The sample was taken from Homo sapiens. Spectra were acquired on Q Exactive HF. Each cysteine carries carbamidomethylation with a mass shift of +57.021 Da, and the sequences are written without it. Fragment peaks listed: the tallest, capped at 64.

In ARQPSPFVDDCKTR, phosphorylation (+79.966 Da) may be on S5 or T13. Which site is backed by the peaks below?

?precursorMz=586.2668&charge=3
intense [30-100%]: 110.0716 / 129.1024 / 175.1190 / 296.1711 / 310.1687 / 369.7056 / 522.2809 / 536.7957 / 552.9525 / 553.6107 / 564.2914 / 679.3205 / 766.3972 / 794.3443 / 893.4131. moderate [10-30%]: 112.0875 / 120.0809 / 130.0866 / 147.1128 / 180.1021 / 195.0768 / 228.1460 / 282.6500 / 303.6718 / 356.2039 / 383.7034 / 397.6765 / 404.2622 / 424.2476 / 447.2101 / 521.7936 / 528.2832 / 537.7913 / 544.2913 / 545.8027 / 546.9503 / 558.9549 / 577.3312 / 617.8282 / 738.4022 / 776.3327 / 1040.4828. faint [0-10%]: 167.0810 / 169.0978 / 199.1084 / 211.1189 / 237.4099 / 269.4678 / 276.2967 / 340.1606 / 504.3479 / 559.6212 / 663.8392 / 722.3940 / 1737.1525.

y(5) at 679.3205, y(6) at 794.3443 and y(7) at 893.4131: consistent with S5, not with T13. Localized to S5: ARQPS[Phospho]PFVDDCKTR.

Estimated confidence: secure, 99%
Peak assignments:
y(6): 794.34
p-H3PO4(3+): 553.61
b(7)-H3PO4: 766.40
y(7): 893.41
b(5)-H3PO4: 522.28
b(6)-H3PO4(2+): 310.17
y(5): 679.32
y(4): 564.29
y(1): 175.12
b(3): 356.20
y(4)(2+): 282.65
y(7)(2+): 447.21
y(8): 1040.48
y(6)(2+): 397.68
b(7)-H3PO4(2+): 383.70
immonium F: 120.08
y(3): 404.26
b(2): 228.15
immonium R-NH3: 112.09
y(6)-H2O: 776.33
b(2)-NH3: 211.12
y(5)(2+): 340.16